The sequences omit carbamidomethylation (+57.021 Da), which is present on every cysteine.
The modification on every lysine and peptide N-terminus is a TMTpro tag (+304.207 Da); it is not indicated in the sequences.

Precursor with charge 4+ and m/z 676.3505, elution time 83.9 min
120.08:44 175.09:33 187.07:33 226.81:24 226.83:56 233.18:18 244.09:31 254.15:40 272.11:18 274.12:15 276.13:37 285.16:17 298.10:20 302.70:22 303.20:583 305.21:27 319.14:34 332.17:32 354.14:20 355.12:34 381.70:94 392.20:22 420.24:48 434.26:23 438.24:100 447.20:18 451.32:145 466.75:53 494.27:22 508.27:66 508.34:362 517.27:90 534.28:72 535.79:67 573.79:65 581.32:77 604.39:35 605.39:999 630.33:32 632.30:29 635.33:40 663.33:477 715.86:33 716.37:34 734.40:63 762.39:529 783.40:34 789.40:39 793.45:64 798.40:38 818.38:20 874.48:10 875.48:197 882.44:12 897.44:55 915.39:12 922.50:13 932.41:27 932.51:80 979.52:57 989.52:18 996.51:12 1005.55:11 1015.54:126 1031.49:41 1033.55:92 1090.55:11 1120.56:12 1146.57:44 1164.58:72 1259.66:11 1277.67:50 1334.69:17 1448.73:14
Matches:
* DNEVLGTMIGNFQGEGMPGK: 0.99
PTMs: only the fixed ones | Formula: C104[13C]14H190N26[15N]4O37S2 | Monoisotopic mass: 2701.3701 Da | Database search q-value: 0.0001 | Measured neutral mass: 2701.373 Da
Peak annotations: 451.32 is y1 | 508.34 is y2 | 605.39 is y3 | 303.20 is y3++ | 793.45 is y5 | 922.50 is y6 | 979.52 is y7 | 420.24 is b1 | 534.28 is b2 | 663.33 is b3 | 762.39 is b4 | 875.48 is b5 | 1033.55 is b7 | 1164.58 is b8 | 1277.67 is b9 | 1334.69 is b10 | 1448.73 is b11 | 1090.55 is y8-NH3 | 1015.54 is b7-H2O | 1146.57 is b8-H2O | 1259.66 is b9-H2O | 635.33 is a3 | 734.40 is a4 | 1005.55 is a7 | 187.07 is internal GE | 244.09 is internal NE | 276.13 is internal FQ | 285.16 is internal IGN | 319.14 is internal GNF | 447.20 is internal GNFQ | 120.08 is imm. F | 305.21 is tag ion

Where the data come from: Digestion was done with trypsin. Mass spectrometer: Orbitrap Fusion Lumos.